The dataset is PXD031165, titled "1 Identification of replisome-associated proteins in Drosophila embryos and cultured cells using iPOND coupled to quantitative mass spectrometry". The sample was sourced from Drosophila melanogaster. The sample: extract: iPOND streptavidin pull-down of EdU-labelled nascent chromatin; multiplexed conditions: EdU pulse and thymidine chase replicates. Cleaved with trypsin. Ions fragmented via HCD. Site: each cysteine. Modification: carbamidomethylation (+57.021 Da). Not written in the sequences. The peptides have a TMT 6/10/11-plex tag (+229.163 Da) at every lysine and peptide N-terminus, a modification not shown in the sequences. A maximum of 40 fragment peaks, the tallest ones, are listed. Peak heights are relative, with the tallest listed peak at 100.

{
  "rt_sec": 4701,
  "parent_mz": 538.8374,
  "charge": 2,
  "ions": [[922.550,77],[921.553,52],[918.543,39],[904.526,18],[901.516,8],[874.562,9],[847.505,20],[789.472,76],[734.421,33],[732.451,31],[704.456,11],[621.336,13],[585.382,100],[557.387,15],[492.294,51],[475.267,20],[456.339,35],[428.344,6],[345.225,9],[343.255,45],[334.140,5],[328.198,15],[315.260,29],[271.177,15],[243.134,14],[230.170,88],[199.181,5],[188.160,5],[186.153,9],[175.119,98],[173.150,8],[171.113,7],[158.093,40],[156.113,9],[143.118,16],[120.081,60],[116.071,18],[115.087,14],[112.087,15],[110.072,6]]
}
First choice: LLEFGLR
ID confidence: 0.99
PTMs: only the fixed ones
Molecular formula: C48[13C]4H86N11[15N]O12
Precursor mass error: +0.9 ppm
Explained intensity: 74%
Bonds covered: 6 of 6
Protein's organism: Drosophila melanogaster
Neutral mass: 1075.660 Da
Fragment annotation:
112.087	R-NH3 immonium
120.081	F immonium
143.118	GL-CO internal
158.093	y1-NH3
171.113	GL internal
175.119	y1
230.170	cleaved tag
243.134	LE internal
271.177	y2-NH3
315.260	a1
328.198	y3-NH3
334.140	EFG internal
343.255	b1
345.225	y3
428.344	a2
456.339	b2
475.267	y4-NH3
492.294	y4
557.387	a3
585.382	b3
621.336	y5
704.456	a4
732.451	b4
734.421	y6
789.472	b5